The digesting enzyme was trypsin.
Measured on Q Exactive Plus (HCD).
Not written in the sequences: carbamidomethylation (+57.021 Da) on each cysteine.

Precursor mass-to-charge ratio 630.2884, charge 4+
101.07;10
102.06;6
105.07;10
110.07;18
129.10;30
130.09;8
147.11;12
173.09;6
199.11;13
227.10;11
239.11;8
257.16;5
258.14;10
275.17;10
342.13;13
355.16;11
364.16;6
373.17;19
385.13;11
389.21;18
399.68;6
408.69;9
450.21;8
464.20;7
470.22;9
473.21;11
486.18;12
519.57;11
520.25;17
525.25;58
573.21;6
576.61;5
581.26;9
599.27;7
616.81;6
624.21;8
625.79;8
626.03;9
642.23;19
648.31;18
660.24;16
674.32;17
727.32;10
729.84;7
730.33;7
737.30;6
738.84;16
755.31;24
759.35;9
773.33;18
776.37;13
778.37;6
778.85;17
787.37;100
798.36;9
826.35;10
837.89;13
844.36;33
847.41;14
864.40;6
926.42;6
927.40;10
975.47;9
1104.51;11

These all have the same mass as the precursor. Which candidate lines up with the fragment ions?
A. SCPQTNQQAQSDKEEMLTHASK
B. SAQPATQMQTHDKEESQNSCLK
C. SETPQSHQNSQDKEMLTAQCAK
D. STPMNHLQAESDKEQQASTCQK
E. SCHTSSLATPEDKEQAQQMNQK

Choice E, SCHTSSLATPEDKEQAQQMNQK.

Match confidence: 0.99
Explained peaks: [(787.37, "y(13)(2+)"), (525.25, "y(13)(3+)"), (844.36, "b(8)"), (129.10, "y(1)-18"), (755.31, "b(7)-18"), (642.23, "b(6)-18"), (389.21, "y(3)"), (110.07, "immonium H"), (773.33, "b(7)"), (648.31, "y(5)"), (778.85, "y(13)-17(2+)"), (520.25, "y(4)"), (674.32, "y(11)(2+)"), (738.84, "y(12)(2+)"), (660.24, "b(6)"), (847.41, "y(7)"), (837.89, "y(14)(2+)"), (342.13, "int. PED"), (776.37, "y(6)"), (199.11, "int. TP"), (147.11, "y(1)"), (486.18, "b(4)"), (473.21, "b(9)(2+)"), (1104.51, "y(9)"), (227.10, "int. PE"), (385.13, "b(3)"), (927.40, "b(9)-18"), (258.14, "y(2)-17"), (727.32, "int. PEDKEQ"), (101.07, "immonium Q"), (826.35, "b(8)-18"), (275.17, "y(2)"), (470.22, "int. PEDK"), (626.03, "p-17(4+)"), (975.47, "y(8)"), (759.35, "y(6)-17"), (130.09, "y(1)-17"), (625.79, "p-18(4+)"), (239.11, "int. HT"), (599.27, "int. PEDKE"), (464.20, "b(9)-18(2+)"), (730.33, "y(12)-17(2+)"), (729.84, "y(12)-18(2+)"), (778.37, "y(13)-18(2+)"), (173.09, "int. AT"), (616.81, "y(10)(2+)"), (102.06, "immonium E"), (864.40, "y(15)-18(2+)"), (573.21, "b(5)"), (257.16, "y(2)-18")]